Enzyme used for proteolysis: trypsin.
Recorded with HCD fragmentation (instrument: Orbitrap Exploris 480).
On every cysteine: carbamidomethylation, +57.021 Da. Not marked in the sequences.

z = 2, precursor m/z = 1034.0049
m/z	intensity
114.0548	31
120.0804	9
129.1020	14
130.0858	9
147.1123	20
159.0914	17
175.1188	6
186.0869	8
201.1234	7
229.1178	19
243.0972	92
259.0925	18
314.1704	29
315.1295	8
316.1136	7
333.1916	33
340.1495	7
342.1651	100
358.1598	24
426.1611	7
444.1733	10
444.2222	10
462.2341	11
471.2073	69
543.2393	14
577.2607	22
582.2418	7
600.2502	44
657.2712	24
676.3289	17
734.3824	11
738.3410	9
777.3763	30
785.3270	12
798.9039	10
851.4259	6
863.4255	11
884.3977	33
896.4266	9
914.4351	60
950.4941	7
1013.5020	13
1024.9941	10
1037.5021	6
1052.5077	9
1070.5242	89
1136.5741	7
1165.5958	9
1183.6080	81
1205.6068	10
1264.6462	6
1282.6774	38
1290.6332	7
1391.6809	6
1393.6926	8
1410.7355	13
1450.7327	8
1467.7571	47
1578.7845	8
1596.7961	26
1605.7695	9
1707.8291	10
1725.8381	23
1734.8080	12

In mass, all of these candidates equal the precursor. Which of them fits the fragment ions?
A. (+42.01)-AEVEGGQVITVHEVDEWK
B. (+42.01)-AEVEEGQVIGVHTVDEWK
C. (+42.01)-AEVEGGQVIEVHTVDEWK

Best fit: B

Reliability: near certain
Labelled peaks: 114.0548 b1, 129.1020 y1-H2O, 130.0858 y1-NH3, 147.1123 y1, 159.0914 immonium W, 186.0869 int. GQ, 201.1234 int. TV, 229.1178 int. EV, 243.0972 b2, 259.0925 int. EE, 314.1704 a3, 315.1295 int. EGQ, 316.1136 int. EEG, 333.1916 y2, 340.1495 int. EVE-H2O, 342.1651 b3, 358.1598 int. EVE, 444.1733 int. EEGQ, 444.2222 y3-H2O, 462.2341 y3, 471.2073 b4, 577.2607 y4, 582.2418 b5-H2O, 600.2502 b5, 657.2712 b6, 676.3289 y5, 734.3824 y13^2, 777.3763 y6, 785.3270 b7, 798.9039 y14^2, 863.4255 y15^2, 884.3977 b8, 896.4266 y7-H2O, 914.4351 y7, 1013.5020 y8, 1024.9941 prec-H2O^2, 1052.5077 y9-H2O, 1070.5242 y9, 1165.5958 y10-H2O, 1183.6080 y10, 1282.6774 y11, 1290.6332 b12, 1391.6809 b13, 1410.7355 y12, 1450.7327 y13-NH3, 1467.7571 y13, 1578.7845 y14-H2O, 1596.7961 y14, 1605.7695 b15, 1707.8291 y15-H2O, 1725.8381 y15, 1734.8080 b16